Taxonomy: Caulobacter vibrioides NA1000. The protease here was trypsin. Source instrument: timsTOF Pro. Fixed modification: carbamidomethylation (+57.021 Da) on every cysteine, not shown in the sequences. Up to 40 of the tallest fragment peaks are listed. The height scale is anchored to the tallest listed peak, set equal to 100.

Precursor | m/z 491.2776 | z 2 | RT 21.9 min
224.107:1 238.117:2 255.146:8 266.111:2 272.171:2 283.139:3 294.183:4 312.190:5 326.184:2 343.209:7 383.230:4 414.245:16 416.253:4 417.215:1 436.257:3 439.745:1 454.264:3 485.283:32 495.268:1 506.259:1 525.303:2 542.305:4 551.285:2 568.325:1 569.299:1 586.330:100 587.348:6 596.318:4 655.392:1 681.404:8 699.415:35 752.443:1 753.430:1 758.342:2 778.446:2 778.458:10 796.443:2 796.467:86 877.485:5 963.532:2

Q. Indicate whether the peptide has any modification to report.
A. None.

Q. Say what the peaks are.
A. 255.146 [a3], 266.111 [b3-NH3], 272.171 [y2], 283.139 [b3], 294.183 [internal-PLT-H2O], 312.190 [internal-PLT], 326.184 [y3-NH3], 343.209 [y3], 383.230 [internal-APLT], 414.245 [y4], 454.264 [internal-PLTAA], 485.283 [y5], 525.303 [internal-PLTAAA], 551.285 [b6-NH3], 568.325 [y6-H2O], 569.299 [y6-NH3], 586.330 [y6], 681.404 [y7-H2O], 699.415 [y7], 778.458 [y8-H2O], 796.467 [y8]

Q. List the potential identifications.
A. NAPLTAAAPR
Posterior probability: 0.99

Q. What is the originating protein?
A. Oligoendopeptidase F (CCNA_03422, A0A0H3CEW3), residues 305 to 314.